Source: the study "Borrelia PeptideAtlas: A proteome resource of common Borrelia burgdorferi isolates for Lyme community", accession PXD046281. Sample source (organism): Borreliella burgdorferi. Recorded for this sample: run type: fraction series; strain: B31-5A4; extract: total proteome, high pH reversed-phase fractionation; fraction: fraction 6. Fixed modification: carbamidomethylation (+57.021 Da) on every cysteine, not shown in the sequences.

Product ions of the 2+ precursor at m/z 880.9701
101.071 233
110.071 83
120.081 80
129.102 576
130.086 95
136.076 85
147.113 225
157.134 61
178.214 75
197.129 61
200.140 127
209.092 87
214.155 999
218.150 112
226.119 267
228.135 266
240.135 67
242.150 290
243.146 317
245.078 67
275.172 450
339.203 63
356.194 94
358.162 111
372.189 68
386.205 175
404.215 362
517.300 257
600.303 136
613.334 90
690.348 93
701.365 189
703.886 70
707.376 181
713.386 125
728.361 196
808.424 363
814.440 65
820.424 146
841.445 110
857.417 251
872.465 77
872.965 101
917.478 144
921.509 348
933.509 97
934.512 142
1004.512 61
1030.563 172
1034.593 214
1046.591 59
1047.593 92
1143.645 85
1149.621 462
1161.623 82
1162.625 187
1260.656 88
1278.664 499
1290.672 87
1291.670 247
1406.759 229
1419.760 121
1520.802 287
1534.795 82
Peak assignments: none made
Putative peptide: unknown
Neutral mass: 1759.926 Da